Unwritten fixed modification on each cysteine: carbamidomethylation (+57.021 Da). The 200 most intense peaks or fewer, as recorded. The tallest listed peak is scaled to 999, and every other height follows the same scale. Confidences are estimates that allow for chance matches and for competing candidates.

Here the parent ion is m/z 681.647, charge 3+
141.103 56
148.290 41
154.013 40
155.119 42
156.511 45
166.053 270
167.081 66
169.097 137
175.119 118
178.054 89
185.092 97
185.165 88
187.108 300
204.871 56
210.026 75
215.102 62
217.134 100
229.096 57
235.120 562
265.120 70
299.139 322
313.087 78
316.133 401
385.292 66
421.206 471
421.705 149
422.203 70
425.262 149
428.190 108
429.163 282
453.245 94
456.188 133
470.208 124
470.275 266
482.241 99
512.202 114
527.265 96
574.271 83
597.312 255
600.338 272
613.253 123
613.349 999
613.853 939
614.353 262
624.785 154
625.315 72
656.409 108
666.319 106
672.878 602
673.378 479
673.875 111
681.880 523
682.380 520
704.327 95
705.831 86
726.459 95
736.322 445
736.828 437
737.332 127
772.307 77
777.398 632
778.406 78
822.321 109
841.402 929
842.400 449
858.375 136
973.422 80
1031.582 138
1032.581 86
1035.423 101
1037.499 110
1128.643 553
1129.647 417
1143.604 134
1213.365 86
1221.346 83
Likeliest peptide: VGNGPFPSEDTTPM(ox)GDHLR (90%)
PTMs: oxidation on M14
Intensity explained: 28%
Cleavages seen: 5 of 18
Neutral mass: 2041.919 Da
What each peak is: 175.119 = y1; 421.206 = y7^2; 421.705 = y7^2 13C; 422.203 = y7^2 13C2; 425.262 = y3; 429.163 = int PSED; 597.312 = y5; 704.327 = y13-CH4SO^2; 736.322 = y13^2; 736.828 = y13^2 13C; 737.332 = y13^2 13C2; 777.398 = y7-CH4SO; 778.406 = y7-CH4SO 13C; 841.402 = y7; 842.400 = y7 13C

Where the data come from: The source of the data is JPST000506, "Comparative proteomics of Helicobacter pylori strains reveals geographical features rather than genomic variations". The sample: organism: Helicobacter pylori. Proteins were proteolysed with trypsin.